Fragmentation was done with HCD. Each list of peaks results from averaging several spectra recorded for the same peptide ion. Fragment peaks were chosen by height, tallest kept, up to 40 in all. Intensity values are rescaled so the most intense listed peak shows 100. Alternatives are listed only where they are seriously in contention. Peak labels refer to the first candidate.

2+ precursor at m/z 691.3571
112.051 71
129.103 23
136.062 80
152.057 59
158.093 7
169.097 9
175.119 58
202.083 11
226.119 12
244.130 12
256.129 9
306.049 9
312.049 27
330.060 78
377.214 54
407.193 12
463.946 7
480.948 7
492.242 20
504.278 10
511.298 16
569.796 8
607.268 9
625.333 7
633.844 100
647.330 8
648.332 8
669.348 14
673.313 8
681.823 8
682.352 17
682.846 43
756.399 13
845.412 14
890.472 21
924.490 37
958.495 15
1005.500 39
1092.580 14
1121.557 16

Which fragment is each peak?
175.12 (y_1+ +R); 377.21 (y_3+ +TT); 492.24 (y_4+ +D); 607.27 (y_5+ +D); 569.80 (y_9++); 633.84 (y_10++ +K); 244.13 (b_2+ +DK); 407.19 (b_3+ +Y); 890.47 (b_7+); 1005.50 (b_8+ +D); 158.09 (y_1-NH3+); 845.41 (y_7-NH3+); 958.50 (y_8-NH3+); 1121.56 (y_9-NH3+); 625.33 (y_10-NH3++); 226.12 (b_2-H2O+); 682.35 (prec-H2O++); 682.85 (prec-NH3++)

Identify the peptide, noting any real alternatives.
DKYIVRDDTTR
Match confidence: 99%

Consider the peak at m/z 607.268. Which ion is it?
The peak at m/z 607.268 is y_5+: the last 5 residues (DDTTR), charge 1+.

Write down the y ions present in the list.
y1, y3, y4, y5, y9 and y10.

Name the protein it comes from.
Phosphoenolpyruvate carboxykinase (ATP) (pckA, P22259), residues 69 to 79.